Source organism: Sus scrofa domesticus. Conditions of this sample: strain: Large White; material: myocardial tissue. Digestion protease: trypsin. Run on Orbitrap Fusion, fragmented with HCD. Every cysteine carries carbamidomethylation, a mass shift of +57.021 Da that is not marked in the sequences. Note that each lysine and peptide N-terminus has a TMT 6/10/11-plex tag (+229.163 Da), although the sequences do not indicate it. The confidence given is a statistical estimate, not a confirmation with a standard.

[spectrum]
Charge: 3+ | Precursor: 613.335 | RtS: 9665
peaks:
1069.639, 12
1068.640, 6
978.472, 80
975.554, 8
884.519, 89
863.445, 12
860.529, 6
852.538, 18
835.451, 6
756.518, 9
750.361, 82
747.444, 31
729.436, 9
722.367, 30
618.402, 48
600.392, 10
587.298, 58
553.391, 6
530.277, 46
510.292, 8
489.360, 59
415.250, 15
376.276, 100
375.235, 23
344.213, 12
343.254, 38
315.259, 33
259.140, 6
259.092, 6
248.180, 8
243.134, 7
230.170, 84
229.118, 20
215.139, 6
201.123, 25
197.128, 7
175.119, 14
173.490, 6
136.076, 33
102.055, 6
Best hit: NADGYIDLEELK [99%]
Bonds covered: 11 of 11
Source protein: Troponin C, slow skeletal and cardiac muscles (TNNC1, P63317)
Position in protein: 107-118
Organism: Sus scrofa
Annotation: [(376.276, "y1"), (489.360, "y2"), (618.402, "y3"), (747.444, "y4"), (860.529, "y5"), (975.554, "y6"), (344.213, "b1"), (415.250, "b2"), (530.277, "b3"), (587.298, "b4"), (750.361, "b5"), (863.445, "b6"), (978.472, "b7"), (600.392, "y3-18"), (729.436, "y4-18"), (722.367, "a5"), (835.451, "a6"), (201.123, "ID-28 internal"), (215.139, "LE-28 internal"), (229.118, "ID internal"), (243.134, "LE internal"), (259.092, "EE internal"), (102.055, "immonium E"), (136.076, "immonium Y"), (230.170, "whole tag")]
Probably co-isolated: IPLLADVTR/2 at m/z 613.89, with y1 175.119, y3 375.235, b3 553.391, b6 852.538, y8 884.519